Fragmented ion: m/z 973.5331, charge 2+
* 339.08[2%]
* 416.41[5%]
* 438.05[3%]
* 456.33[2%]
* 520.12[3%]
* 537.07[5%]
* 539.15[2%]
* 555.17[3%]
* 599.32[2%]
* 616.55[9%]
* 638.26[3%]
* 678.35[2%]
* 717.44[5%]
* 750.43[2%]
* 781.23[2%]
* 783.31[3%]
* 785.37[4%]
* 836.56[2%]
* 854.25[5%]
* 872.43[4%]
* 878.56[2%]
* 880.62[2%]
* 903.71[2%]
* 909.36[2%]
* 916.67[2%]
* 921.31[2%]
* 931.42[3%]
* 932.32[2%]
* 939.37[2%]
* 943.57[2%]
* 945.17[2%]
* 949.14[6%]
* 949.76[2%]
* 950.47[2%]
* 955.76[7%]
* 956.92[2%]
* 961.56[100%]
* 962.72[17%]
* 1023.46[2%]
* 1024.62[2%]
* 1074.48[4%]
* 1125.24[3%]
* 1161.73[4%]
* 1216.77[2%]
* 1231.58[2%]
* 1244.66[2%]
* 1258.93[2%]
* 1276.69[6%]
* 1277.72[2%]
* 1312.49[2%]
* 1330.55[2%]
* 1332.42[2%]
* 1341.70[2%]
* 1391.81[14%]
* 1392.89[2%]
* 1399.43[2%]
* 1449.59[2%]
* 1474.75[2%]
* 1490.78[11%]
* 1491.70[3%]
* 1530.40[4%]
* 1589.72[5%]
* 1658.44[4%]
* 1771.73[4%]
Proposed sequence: SVGIVVDDSLPFTSIQLR
Reliability: firm
Calculated monoisotopic mass: 1945.0520 Da; Explained intensity: 65%; Bond coverage: 11 of 17; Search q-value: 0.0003
Ion assignments:
* 339.08[2%] = unassigned
* 416.41[5%] = y3
* 438.05[3%] = unassigned
* 456.33[2%] = unassigned
* 520.12[3%] = unassigned
* 537.07[5%] = unassigned
* 539.15[2%] = unassigned
* 555.17[3%] = b6
* 599.32[2%] = unassigned
* 616.55[9%] = y5
* 638.26[3%] = unassigned
* 678.35[2%] = unassigned
* 717.44[5%] = y6
* 750.43[2%] = unassigned
* 781.23[2%] = unassigned
* 783.31[3%] = unassigned
* 785.37[4%] = b8
* 836.56[2%] = unassigned
* 854.25[5%] = unassigned
* 872.43[4%] = b9
* 878.56[2%] = unassigned
* 880.62[2%] = y16^2
* 903.71[2%] = unassigned
* 909.36[2%] = unassigned
* 916.67[2%] = unassigned
* 921.31[2%] = unassigned
* 931.42[3%] = unassigned
* 932.32[2%] = unassigned
* 939.37[2%] = unassigned
* 943.57[2%] = y8-H2O
* 945.17[2%] = unassigned
* 949.14[6%] = unassigned
* 949.76[2%] = unassigned
* 950.47[2%] = unassigned
* 955.76[7%] = unassigned
* 956.92[2%] = unassigned
* 961.56[100%] = y8
* 962.72[17%] = y8+i
* 1023.46[2%] = unassigned
* 1024.62[2%] = unassigned
* 1074.48[4%] = y9
* 1125.24[3%] = unassigned
* 1161.73[4%] = y10
* 1216.77[2%] = unassigned
* 1231.58[2%] = unassigned
* 1244.66[2%] = unassigned
* 1258.93[2%] = unassigned
* 1276.69[6%] = y11
* 1277.72[2%] = y11+i
* 1312.49[2%] = unassigned
* 1330.55[2%] = b13
* 1332.42[2%] = unassigned
* 1341.70[2%] = unassigned
* 1391.81[14%] = y12
* 1392.89[2%] = y12+i
* 1399.43[2%] = unassigned
* 1449.59[2%] = unassigned
* 1474.75[2%] = unassigned
* 1490.78[11%] = y13
* 1491.70[3%] = y13+i
* 1530.40[4%] = unassigned
* 1589.72[5%] = y14
* 1658.44[4%] = unassigned
* 1771.73[4%] = unassigned

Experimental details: Taxon: Oryza sativa. Recorded for this sample: material: undifferentiated cultured cells; extract: tryptic digest. The protease used was trypsin. Data acquired on LTQ Orbitrap. Fragments were measured at unit resolution, so match them within 0.5 m/z.